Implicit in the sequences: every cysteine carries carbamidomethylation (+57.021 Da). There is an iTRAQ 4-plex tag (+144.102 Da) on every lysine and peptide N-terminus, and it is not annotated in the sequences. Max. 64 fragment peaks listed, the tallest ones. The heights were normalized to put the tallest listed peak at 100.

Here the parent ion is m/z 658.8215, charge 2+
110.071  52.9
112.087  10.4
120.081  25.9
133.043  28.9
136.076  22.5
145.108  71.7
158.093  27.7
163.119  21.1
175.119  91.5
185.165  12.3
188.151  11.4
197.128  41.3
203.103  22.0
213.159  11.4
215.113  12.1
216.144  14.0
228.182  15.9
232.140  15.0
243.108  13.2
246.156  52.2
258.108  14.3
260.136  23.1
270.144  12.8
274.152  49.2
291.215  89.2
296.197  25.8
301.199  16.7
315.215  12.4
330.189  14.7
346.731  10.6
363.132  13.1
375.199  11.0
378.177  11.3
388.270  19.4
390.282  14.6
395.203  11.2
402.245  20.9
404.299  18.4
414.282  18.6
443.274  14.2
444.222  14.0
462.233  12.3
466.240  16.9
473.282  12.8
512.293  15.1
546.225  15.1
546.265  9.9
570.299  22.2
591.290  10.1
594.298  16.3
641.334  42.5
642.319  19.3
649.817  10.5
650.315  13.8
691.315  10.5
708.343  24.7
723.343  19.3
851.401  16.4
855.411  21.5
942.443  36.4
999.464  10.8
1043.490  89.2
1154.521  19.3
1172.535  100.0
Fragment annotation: {"y1 +R": 175.12, "y2 +G": 232.14, "y3 +Y": 395.20, "y4 +A": 466.24, "y5 +Q": 594.30, "y6 +N": 708.34, "y7 +F": 855.41, "y8 +S": 942.44, "y9 +T": 1043.49, "b1 +E": 274.15, "b2 +T": 375.20, "b3 +S": 462.23, "b5 +FN": 723.34, "b6 +Q": 851.40, "y1-NH3": 158.09, "y2-NH3": 215.11, "y3-NH3": 378.18, "y6-NH3": 691.32, "b3-H2O": 444.22, "b4-H2O": 591.29, "a1": 246.16, "precursor-H2O 2+": 649.82, "internal-NQ": 243.11, "Imm-R-NH3": 112.09, "Imm-F": 120.08, "Imm-Y": 136.08, "cleaved tag": 145.11, "precursor-H2O 2+ isotope": 650.32}
Plausible peptides:
1. ETSFNQAYGR [0.99]
Mods: only the fixed ones; Molecular formula: C54[13C]3H85N16[15N]O19; Theoretical neutral mass: 1315.6279 Da; Precursor mass error: +0.4 ppm; Intensity explained: 47%; Taxon: Mus musculus; Measured neutral mass: 1315.628 Da

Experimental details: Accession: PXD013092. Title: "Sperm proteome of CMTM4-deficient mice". Sample species: Mus musculus. The sample: material: sperm; itraq mix: Cmtm4 knockout and wild type. The protease used was trypsin. Tandem mass spectra were obtained on Q Exactive.